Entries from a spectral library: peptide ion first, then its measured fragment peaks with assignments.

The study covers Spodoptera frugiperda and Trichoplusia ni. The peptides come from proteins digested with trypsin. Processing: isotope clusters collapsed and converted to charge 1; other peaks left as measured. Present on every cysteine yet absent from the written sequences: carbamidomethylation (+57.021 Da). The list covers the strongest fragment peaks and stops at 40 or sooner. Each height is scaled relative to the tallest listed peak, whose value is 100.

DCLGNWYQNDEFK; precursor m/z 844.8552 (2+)
123.587, 9
128.753, 9
129.102, 12 = y(1)-H2O
133.060, 49
146.371, 12
186.148, 12
189.932, 12
218.154, 14
248.070, 18 = a(2)
276.065, 94 = b(2)
294.181, 19 = y(2)
298.140, 18
515.192, 17
538.255, 17 = y(4)
592.426, 17
598.242, 15
652.294, 24 = y(5)
741.409, 23
755.763, 17
763.322, 19 = y(6)-NH3
943.420, 100 = y(7)
1129.486, 29 = y(8)
1229.044, 15
1300.556, 60 = y(10)
1407.062, 17
Match probability: 99%

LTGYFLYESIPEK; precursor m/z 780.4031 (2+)
120.081, 9 = F immonium
136.076, 18 = Y immonium
142.123, 9
147.113, 7 = y(1)
169.133, 6
187.145, 20 = a(2)
193.097, 8
197.128, 10 = b(2)-H2O
199.107, 3 = PE-CO internal
215.139, 19 = b(2)
218.150, 3
227.103, 14 = PE internal
233.164, 3 = FL-CO internal
254.150, 25 = b(3)-H2O
258.144, 3 = y(2)-H2O
261.160, 3 = FL internal
272.160, 6 = b(3)
276.154, 5 = y(2)
293.112, 3 = YE internal
322.140, 14 = TGY internal
368.160, 10 = GYF internal
373.208, 100 = y(3)
380.147, 3 = YES internal
407.229, 18
424.223, 3 = YFL internal
475.217, 3
481.246, 5 = y(8)-NH3++
486.291, 8 = y(4)
493.231, 6 = LYES internal
573.328, 11 = y(5)
582.293, 11 = b(5)
702.365, 14 = y(6)
842.381, 3
865.432, 41 = y(7)
872.448, 7
955.474, 3
978.515, 30 = y(8)
1125.584, 38 = y(9)
1345.675, 16 = y(11)
1446.724, 6 = y(12)
Match probability: 99%

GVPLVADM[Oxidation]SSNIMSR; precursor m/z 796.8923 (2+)
129.102, 6 = a(2)
175.119, 5 = y(1)
178.236, 3
183.149, 45 = PL-CO internal
185.166, 2 = LV-CO internal
211.144, 66 = PL internal
213.161, 1 = LV internal
228.172, 2
254.149, 14 = b(3)
262.151, 8 = y(2)
282.215, 2
310.213, 30 = VPL internal
339.240, 4 = a(4)
367.235, 15 = b(4)
381.249, 7 = PLVA internal
393.192, 8 = y(3)
438.308, 5 = a(5)
466.306, 5 = b(5)
496.277, 11 = PLVAD internal
506.279, 2 = y(4)
613.783, 2 = y(11)++
620.318, 5 = y(5)
707.351, 10 = y(6)
794.380, 25 = y(7)
877.422, 24 = y(8)-CH4SO
941.418, 25 = y(8)
992.446, 38 = y(9)-CH4SO
1045.487, 2
1056.445, 38 = y(9)
1063.484, 88 = y(10)-CH4SO
1109.476, 2 = y(10)-H2O
1127.483, 100 = y(10)
1162.553, 49 = y(11)-CH4SO
1226.551, 60 = y(11)
1275.628, 8
1339.645, 14 = y(12)
1372.690, 19 = y(13)-CH4SO
1373.710, 2
1436.686, 49 = y(13)
1436.718, 8
Match probability: 99%